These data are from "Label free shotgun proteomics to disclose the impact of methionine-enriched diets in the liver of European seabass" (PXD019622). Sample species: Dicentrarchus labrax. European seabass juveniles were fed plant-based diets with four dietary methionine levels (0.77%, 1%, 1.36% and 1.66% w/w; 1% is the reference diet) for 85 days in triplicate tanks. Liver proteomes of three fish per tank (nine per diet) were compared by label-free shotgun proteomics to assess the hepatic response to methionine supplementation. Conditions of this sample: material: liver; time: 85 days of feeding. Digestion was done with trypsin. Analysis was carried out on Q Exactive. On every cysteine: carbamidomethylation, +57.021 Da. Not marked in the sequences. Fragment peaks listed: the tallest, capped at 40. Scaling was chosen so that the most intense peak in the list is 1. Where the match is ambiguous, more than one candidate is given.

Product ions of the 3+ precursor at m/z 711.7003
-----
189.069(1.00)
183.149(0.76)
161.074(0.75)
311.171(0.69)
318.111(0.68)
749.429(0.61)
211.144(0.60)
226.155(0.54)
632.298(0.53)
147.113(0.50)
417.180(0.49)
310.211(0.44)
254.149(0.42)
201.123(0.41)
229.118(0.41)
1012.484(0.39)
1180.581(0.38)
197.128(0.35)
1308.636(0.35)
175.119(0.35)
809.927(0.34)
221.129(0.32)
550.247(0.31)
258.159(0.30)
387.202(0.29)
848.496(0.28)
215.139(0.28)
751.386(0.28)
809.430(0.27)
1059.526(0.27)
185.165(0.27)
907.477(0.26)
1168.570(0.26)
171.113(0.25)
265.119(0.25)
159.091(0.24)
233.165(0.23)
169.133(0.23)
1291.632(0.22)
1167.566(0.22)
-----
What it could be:
1. GMEVVPLVQTFGHMEFALK (90%)
Precursor mass error: -0.4 ppm
Share of listed intensity explained: 32%
Cleavages seen: 7 of 18
Precursor neutral mass: 2132.079 Da
Residues the ladder does not order: G1-M2, P6-V8, T10-L18
Assigned peaks:
-----
189.069(1.00) [b2]
183.149(0.76) [n/a]
161.074(0.75) [a2]
311.171(0.69) [n/a]
318.111(0.68) [b3]
749.429(0.61) [n/a]
211.144(0.60) [n/a]
226.155(0.54) [n/a]
632.298(0.53) [n/a]
147.113(0.50) [y1]
417.180(0.49) [b4]
310.211(0.44) [internal VPL]
254.149(0.42) [n/a]
201.123(0.41) [n/a]
229.118(0.41) [n/a]
1012.484(0.39) [n/a]
1180.581(0.38) [y10]
197.128(0.35) [n/a]
1308.636(0.35) [y11]
175.119(0.35) [n/a]
809.927(0.34) [y14^2 isotope]
221.129(0.32) [n/a]
550.247(0.31) [n/a]
258.159(0.30) [n/a]
387.202(0.29) [n/a]
848.496(0.28) [n/a]
215.139(0.28) [n/a]
751.386(0.28) [n/a]
809.430(0.27) [y14^2]
1059.526(0.27) [n/a]
185.165(0.27) [n/a]
907.477(0.26) [n/a]
1168.570(0.26) [n/a]
171.113(0.25) [n/a]
265.119(0.25) [n/a]
159.091(0.24) [n/a]
233.165(0.23) [n/a]
169.133(0.23) [n/a]
1291.632(0.22) [n/a]
1167.566(0.22) [n/a]
-----